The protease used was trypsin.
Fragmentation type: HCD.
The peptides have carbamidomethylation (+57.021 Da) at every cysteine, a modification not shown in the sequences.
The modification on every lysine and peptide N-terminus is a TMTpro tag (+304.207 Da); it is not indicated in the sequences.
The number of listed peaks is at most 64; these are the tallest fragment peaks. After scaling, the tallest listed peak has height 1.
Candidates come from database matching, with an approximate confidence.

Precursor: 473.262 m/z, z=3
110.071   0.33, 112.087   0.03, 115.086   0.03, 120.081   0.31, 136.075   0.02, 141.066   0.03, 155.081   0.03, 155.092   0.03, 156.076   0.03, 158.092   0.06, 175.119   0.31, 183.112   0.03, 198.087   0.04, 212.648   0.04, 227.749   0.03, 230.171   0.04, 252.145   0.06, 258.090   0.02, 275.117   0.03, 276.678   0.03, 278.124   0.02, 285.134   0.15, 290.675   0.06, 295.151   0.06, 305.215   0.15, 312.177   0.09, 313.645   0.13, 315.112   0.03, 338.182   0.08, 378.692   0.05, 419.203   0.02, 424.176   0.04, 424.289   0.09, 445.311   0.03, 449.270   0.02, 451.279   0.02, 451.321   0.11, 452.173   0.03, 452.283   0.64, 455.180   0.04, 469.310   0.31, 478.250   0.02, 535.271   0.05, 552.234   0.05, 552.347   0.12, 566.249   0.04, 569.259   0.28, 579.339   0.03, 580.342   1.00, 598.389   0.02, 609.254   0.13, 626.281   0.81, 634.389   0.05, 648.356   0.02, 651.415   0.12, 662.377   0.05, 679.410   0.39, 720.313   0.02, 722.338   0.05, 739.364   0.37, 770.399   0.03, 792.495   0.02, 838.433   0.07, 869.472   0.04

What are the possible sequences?
FQVLGPCHR, probability 0.99

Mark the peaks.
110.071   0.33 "immonium H", 112.087   0.03 "immonium R-NH3", 115.086   0.03 "unknown", 120.081   0.31 "immonium F", 136.075   0.02 "unknown", 141.066   0.03 "unknown", 155.081   0.03 "int GP", 155.092   0.03 "unknown", 156.076   0.03 "unknown", 158.092   0.06 "y1-NH3", 175.119   0.31 "y1", 183.112   0.03 "unknown", 198.087   0.04 "unknown", 212.648   0.04 "unknown", 227.749   0.03 "unknown", 230.171   0.04 "unknown", 252.145   0.06 "unknown", 258.090   0.02 "int PC", 275.117   0.03 "unknown", 276.678   0.03 "unknown", 278.124   0.02 "unknown", 285.134   0.15 "y4(2+)", 290.675   0.06 "unknown", 295.151   0.06 "y2-NH3", 305.215   0.15 "tag ion", 312.177   0.09 "y2", 313.645   0.13 "y5(2+)", 315.112   0.03 "int GPC", 338.182   0.08 "unknown", 378.692   0.05 "unknown", 419.203   0.02 "unknown", 424.176   0.04 "unknown", 424.289   0.09 "a1", 445.311   0.03 "unknown", 449.270   0.02 "unknown", 451.279   0.02 "unknown", 451.321   0.11 "unknown", 452.173   0.03 "int GPCH", 452.283   0.64 "b1", 455.180   0.04 "y3-NH3", 469.310   0.31 "unknown", 478.250   0.02 "unknown", 535.271   0.05 "unknown", 552.234   0.05 "y4-NH3", 552.347   0.12 "a2", 566.249   0.04 "unknown", 569.259   0.28 "y4", 579.339   0.03 "unknown", 580.342   1.00 "b2", 598.389   0.02 "unknown", 609.254   0.13 "y5-NH3", 626.281   0.81 "y5", 634.389   0.05 "unknown", 648.356   0.02 "unknown", 651.415   0.12 "a3", 662.377   0.05 "b3-NH3", 679.410   0.39 "b3", 720.313   0.02 "unknown", 722.338   0.05 "y6-NH3", 739.364   0.37 "y6", 770.399   0.03 "unknown", 792.495   0.02 "b4", 838.433   0.07 "y7", 869.472   0.04 "unknown"

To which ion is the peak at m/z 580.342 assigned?
m/z 580.342 represents b2, namely the first 2 residues (FQ), charge 1+.